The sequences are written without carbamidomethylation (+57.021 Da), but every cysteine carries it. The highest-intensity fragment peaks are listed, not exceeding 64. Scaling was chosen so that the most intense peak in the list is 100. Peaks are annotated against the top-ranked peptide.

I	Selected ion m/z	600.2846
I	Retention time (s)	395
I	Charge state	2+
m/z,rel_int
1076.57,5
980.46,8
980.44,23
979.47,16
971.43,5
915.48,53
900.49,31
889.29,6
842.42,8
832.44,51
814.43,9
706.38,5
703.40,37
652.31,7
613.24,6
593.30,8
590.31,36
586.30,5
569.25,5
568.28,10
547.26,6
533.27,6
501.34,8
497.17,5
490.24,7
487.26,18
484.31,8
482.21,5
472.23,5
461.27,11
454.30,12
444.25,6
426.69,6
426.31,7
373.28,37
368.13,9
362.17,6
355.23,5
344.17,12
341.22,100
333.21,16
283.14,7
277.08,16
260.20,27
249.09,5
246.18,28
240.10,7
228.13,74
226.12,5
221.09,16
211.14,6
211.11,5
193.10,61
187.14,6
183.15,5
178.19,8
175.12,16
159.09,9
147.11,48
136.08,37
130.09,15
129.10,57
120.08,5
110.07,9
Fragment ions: {"147.11": "y_1 +K", "246.18": "y_2 +V", "333.21": "y_3 +S", "461.27": "y_4 +Q", "590.31": "y_5 +E", "703.40": "y_6 +I", "832.44": "y_7 +E", "979.47": "y_8 +M(ox)", "490.24": "y_8++", "221.09": "b_2 +GY", "368.13": "b_3 +M(ox)", "497.17": "b_4 +E", "129.10": "y_1-H2O", "130.09": "y_1-NH3", "444.25": "y_4-NH3", "814.43": "y_7-H2O", "915.48": "y_8-CH4SO", "193.10": "a_2", "568.28": "precursor-CH4SO++", "136.08": "immonium Y"}
Matches:
  GYM(ox)EIEQSVK (0.99)
Modified residues: oxidation on M3
Intensity explained: 48%
Bonds covered: 8 of 9
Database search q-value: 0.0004
Observed mass: 1198.555 Da
Residues the ladder does not order: G1-Y2

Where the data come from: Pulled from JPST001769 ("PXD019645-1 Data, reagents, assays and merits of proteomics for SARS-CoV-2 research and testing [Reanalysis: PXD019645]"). Proteins were proteolysed with trypsin. The peptides were measured on Orbitrap Fusion Lumos.